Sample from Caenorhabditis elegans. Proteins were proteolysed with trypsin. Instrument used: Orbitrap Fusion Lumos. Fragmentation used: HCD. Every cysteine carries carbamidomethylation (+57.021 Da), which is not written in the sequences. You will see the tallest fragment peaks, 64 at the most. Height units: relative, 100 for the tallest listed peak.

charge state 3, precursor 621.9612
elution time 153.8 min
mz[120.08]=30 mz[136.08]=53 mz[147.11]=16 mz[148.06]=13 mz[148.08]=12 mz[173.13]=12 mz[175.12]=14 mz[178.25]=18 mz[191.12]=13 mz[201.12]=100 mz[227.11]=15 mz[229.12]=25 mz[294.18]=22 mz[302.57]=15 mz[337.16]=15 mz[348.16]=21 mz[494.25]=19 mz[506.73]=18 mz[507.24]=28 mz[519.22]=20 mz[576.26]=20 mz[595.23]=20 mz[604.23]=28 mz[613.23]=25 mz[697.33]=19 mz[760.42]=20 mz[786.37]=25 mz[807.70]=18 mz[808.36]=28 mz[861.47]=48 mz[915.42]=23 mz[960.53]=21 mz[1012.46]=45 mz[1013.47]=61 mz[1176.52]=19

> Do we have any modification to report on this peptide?
No, none.

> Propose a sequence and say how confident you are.
DIFAEIYPEYEAEFK [firm]

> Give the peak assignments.
y1+ 147.11, y2+ 294.18, y4+ 494.25, y6+ 786.37, y7+ 915.42, y8+ 1012.46, y8++ 506.73, b2+ 229.12, b5+ 576.26, a2+ 201.12, int(PE) 227.11, int(FAE) 348.16, imm. F 120.08, imm. Y 136.08

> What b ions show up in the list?
b2 and b5.

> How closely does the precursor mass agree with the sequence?
The calculated m/z is 621.9611, so the error is +0.2 ppm.

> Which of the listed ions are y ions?
y1, y2, y4, y6, y7 and y8.

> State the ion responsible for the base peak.
m/z: 201.12 | Ion: a2+ | Description: the first 2 residues (DI), charge 1+, minus CO